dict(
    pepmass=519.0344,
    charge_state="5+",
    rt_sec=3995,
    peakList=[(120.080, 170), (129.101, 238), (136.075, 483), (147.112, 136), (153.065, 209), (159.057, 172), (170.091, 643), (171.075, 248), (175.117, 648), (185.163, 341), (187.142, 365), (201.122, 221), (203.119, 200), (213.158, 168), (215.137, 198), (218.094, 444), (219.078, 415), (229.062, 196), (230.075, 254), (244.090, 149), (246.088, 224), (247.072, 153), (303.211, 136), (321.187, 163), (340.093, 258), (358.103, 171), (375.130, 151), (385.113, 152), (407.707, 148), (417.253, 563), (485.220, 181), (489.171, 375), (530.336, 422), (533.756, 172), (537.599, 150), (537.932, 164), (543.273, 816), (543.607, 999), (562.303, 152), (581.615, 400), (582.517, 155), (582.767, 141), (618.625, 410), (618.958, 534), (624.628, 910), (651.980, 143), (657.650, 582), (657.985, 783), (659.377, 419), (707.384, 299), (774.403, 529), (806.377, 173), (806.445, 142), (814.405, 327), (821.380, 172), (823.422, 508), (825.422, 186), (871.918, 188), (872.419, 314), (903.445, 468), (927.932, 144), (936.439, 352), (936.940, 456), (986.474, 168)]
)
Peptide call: NMQ(+0.98)DMVEDYRNKYEDEINKR
Confidence: low
Close rivals: N(+0.98)MQDMVEDYRNKYEDEINKR, low; NMQDMVEDYRNKYEDEINKR as its M+1 isotope, very low
Source protein: Keratin, type II cytoskeletal 1 (KRT1, P04264) | Residues: 258-277 | Protein's organism: Homo sapiens | Measured neutral mass: 2590.136 Da
Assignments (best match):
- 543.607: y12^3 13C
- 624.628: y14^3
- 543.273: y12^3
- 657.985: y15^3 13C
- 175.117: y1
- 657.650: y15^3
- 417.253: y3
- 774.403: y6
- 136.075: immonium Y
- 903.445: y7
- 936.940: y14^2 13C
- 218.094: a2
- 530.336: y4
- 659.377: y5
- 219.078: DM-CO internal
- 581.615: y13^3
- 936.439: y14^2
- 814.405: y12^2
- 872.419: y13^2 13C
- 246.088: b2
- 229.062: b2-NH3
- 871.918: y13^2
- 533.756: y8^2
- 358.103: b3-NH3
- 321.187: y5-H2O^2
- 247.072: DM internal
- 562.303: YRNK internal
- 375.130: b3
- 927.932: y14-NH3^2
- 303.211: y2

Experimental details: Sample origin: Homo sapiens. The protease used was trypsin. Fragmentation | HCD.